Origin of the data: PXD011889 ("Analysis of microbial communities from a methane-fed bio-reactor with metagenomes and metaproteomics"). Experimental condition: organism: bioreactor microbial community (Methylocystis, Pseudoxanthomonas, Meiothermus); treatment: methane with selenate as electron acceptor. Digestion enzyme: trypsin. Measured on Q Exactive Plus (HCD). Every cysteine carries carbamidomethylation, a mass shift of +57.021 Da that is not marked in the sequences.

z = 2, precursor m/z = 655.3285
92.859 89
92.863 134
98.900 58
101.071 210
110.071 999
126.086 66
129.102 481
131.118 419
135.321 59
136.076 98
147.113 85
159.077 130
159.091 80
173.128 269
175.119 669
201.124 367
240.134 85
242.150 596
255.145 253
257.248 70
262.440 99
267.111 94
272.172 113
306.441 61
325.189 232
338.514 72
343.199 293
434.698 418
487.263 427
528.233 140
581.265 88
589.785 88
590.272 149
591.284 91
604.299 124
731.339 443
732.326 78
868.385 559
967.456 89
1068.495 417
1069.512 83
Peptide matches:
1) IQTVHEDTNPR (prob. 99%)
PTMs: none | Calculated mass: 1308.6422 Da | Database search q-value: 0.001 | Source protein: Carbamoyltransferase (nolO, A0A9W6GU06) | Location: 526-536 | Precursor neutral mass: 1308.642 Da | Order taken from the database: I1-Q2, E6-D7, T8-N9
Annotation: 175.119 -> y1 | 272.172 -> y2 | 487.263 -> y4 | 731.339 -> y6 | 868.385 -> y7 | 434.698 -> y7++ | 967.456 -> y8 | 1068.495 -> y9 | 242.150 -> b2 | 343.199 -> b3 | 255.145 -> y2-NH3 | 589.785 -> y10-H2O++ | 590.272 -> y10-NH3++ | 325.189 -> b3-H2O | 173.128 -> int. TV-CO | 201.124 -> int. TV | 267.111 -> int. HE | 101.071 -> imm(Q) | 110.071 -> imm(H)